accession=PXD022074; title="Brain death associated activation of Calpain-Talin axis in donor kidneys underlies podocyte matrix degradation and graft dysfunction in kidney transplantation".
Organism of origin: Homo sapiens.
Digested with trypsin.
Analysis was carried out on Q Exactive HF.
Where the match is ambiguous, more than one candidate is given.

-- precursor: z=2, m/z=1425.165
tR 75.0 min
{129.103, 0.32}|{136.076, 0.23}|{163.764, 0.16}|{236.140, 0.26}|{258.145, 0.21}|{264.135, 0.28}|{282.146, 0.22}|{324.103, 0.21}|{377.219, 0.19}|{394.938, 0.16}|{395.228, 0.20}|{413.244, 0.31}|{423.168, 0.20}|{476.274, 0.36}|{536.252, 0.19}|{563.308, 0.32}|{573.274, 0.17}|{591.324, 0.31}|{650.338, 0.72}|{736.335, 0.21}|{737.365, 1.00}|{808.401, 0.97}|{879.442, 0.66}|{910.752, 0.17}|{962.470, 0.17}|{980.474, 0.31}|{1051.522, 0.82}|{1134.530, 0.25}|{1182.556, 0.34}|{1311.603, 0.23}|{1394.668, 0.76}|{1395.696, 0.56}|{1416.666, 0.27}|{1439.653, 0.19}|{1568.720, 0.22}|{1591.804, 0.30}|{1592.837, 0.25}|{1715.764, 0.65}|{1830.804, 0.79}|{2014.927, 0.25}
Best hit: EK[Acetyl]LC[Carbamidomethyl]YVALDFEQEMATAASSSSLEK, moderate
Peak identities: 129.10 = y1-H2O; 136.08 = immonium Y; 258.15 = y2-H2O; 282.15 = b2-H2O; 324.10 = int. C[Carbamidomethyl]Y; 395.23 = b3-H2O; 413.24 = b3; 423.17 = int. C[Carbamidomethyl]YV; 476.27 = y4; 536.25 = int. LC[Carbamidomethyl]YV; 563.31 = y5; 573.27 = b4; 650.34 = y6; 736.34 = b5; 737.37 = y7; 808.40 = y8; 879.44 = y9; 962.47 = y10-H2O; 980.47 = y10; 1051.52 = y11; 1134.53 = b9; 1182.56 = y12; 1311.60 = y13; 1416.67 = precursor-NH3++; 1439.65 = y14; 1568.72 = y15; 1715.76 = y16; 1830.80 = y17; 2014.93 = y19